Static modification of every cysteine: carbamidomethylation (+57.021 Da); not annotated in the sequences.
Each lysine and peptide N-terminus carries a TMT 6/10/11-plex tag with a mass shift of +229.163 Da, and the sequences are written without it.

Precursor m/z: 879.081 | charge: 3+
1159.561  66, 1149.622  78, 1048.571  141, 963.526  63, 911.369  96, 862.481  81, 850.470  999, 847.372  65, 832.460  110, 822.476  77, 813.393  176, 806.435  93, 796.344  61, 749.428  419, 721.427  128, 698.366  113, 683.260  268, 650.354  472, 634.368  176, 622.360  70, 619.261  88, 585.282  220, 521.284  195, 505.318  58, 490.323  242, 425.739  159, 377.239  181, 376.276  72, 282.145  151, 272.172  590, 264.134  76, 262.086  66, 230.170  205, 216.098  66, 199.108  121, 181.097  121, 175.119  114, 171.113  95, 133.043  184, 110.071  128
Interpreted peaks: 175.12 -> y1; 272.17 -> y2; 683.26 -> y5; 796.34 -> y6; 911.37 -> y7; 377.24 -> b1; 490.32 -> b2; 650.35 -> b3; 749.43 -> b4; 850.47 -> b5; 1048.57 -> b7; 1149.62 -> b8; 585.28 -> y5-H3PO4; 619.26 -> y5-CH4SO; 698.37 -> y6-H3PO4; 813.39 -> y7-H3PO4; 847.37 -> y7-CH4SO; 832.46 -> b5-H2O; 622.36 -> a3; 721.43 -> a4; 822.48 -> a5; 171.11 -> int TP-CO; 181.10 -> int TP-H2O; 199.11 -> int TP; 216.10 -> int NT; 262.09 -> int TC; 133.04 -> C(cam) immonium; 230.17 -> intact tag
Leading candidate: FICVTPTTCSNTIDLPM(ox)S(ph)PR (0.99)
Mods: oxidation on M17 and phosphorylation on S18
Formula: C106[13C]4H181N27[15N]O38PS3
Theoretical neutral mass: 2634.2096 Da
Intensity explained: 81%
Bond coverage: 12 of 19
Species: Rattus norvegicus
Residues whose order the peaks leave open: P6-T7, C9-I13, P16-S18

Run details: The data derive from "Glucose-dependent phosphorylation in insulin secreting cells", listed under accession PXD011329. Species sampled: Rattus norvegicus. Experimental condition: strain: INS-1E; material: cell lysate; medium: Krebs-Ringer bicarbonate HEPES buffer; extract: TiO2 phosphopeptide-enriched; multiplexed conditions: high glucose 16.7 mM and low glucose 2.5 mM at 5, 30 and 60 min. The digestion used trypsin. These spectra were measured on LTQ Orbitrap Elite.